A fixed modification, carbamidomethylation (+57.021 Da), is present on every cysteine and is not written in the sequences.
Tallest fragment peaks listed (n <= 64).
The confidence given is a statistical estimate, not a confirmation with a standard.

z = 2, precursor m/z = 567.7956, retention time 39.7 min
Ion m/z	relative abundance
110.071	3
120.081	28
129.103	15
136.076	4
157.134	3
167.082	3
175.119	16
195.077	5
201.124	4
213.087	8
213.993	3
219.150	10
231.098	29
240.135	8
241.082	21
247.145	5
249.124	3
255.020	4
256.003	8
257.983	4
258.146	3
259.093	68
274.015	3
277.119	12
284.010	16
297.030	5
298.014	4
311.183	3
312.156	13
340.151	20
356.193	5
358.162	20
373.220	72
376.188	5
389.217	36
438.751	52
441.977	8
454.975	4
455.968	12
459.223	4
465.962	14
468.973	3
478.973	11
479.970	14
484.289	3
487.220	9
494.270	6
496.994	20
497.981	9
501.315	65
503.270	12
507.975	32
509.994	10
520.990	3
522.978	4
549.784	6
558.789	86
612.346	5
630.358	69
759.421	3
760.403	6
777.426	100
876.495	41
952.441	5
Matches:
1. EEVFEKPTR (0.99)
Mods: none; Explained intensity: 75%; Cleavages seen: 7 of 8; Protein match: DNA-directed RNA polymerase II subunit RPB2 (POLR2B, P30876); Protein's organism: Homo sapiens; Order not shown by the fragments: P7-T8
Fragment ions:
- y1, 175.119
- y3, 373.220
- y4, 501.315
- y5, 630.358
- y6, 777.426
- y6++, 389.217
- y7, 876.495
- y7++, 438.751
- y8++, 503.270
- b2, 259.093
- b3, 358.162
- y3-NH3, 356.193
- y4-NH3, 484.289
- y5-H2O, 612.346
- y6-H2O, 759.421
- y6-NH3, 760.403
- y8-H2O++, 494.270
- b2-H2O, 241.082
- b3-H2O, 340.151
- b4-H2O, 487.220
- a2, 231.098
- precursor-H2O++, 558.789
- int VF-CO, 219.150
- int EK-H2O, 240.135
- int VF, 247.145
- int FE-CO, 249.124
- int EK, 258.146
- int FE, 277.119
- int EVF, 376.188
- immonium F, 120.081

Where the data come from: The material is from Homo sapiens. Fragmentation used: HCD.